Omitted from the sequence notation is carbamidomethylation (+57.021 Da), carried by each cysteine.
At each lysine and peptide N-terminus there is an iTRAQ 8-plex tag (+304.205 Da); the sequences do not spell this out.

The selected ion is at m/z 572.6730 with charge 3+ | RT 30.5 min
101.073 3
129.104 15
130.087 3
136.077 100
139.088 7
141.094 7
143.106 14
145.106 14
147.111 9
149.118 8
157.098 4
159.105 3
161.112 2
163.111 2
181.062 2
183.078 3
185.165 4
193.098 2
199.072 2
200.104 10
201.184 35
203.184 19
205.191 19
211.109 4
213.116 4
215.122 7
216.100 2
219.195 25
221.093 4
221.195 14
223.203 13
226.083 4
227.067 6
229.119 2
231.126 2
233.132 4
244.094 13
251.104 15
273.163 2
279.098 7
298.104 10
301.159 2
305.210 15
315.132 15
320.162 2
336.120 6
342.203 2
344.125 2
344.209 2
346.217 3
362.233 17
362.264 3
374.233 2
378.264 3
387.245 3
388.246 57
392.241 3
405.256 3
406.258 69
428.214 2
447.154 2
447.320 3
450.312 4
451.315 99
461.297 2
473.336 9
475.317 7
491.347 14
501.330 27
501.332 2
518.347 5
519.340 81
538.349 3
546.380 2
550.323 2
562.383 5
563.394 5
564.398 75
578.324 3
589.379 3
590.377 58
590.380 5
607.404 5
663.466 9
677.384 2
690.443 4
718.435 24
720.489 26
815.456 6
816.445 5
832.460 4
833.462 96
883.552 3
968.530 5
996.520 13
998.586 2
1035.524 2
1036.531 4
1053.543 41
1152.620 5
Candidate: TIAQDYGVLK
Assignment confidence: very strong
Modified residues: only the fixed ones
Calculated monoisotopic mass: 1715.0079 Da
Precursor mass error: -6.2 ppm
Bond coverage: 9 of 9
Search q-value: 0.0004
Organism: Felis catus
Marked peaks: 136.08: immonium Y, 451.32: y(1), 833.46: b(5), 519.34: b(2), 564.40: y(2), 406.26: b(1), 1053.54: b(7), 720.49: y(4), 718.44: b(4), 305.21: intact tag, 491.35: a(2), 996.52: b(6), 663.47: y(3), 279.10: internal DY, 336.12: internal DYG, 815.46: b(5)-18, 1152.62: b(8), 968.53: a(6), 562.38: a(3), 590.38: b(3), 690.44: a(4), 883.55: y(5), 378.26: a(1), 501.33: b(2)-18, 428.21: internal IAQD, 998.59: y(6), 1035.52: b(7)-18

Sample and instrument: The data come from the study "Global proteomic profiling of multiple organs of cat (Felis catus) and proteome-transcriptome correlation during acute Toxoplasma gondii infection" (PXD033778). Taxonomy: Felis catus. Enzyme used for proteolysis: trypsin. Acquired on TripleTOF 5600.